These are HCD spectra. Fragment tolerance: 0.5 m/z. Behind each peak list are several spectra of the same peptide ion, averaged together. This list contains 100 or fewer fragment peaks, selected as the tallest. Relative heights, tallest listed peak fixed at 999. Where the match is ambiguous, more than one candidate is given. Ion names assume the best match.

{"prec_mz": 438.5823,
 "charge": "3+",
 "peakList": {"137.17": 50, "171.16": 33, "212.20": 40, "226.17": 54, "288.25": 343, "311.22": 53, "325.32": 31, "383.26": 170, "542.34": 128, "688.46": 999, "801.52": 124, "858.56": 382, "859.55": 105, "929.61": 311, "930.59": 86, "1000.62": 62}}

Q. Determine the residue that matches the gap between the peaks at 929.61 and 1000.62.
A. The difference is 71.01, which corresponds to alanine (A), residue mass 71.04.

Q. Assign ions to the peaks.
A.
383.26  y3
542.34  y11-H2O++
688.46  y6
801.52  y7
858.56  y8
859.55  y8 isotope
929.61  y9
930.59  y9 isotope
1000.62  y10

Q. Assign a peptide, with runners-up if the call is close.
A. VLTAAGIFSAAHR
Conf.: 99%

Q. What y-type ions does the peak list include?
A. y3, y6, y7, y8, y9 and y10.

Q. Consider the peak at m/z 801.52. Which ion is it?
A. Peak at m/z 801.52, assigned y7: the last 7 residues (IFSAAHR), charge 1+.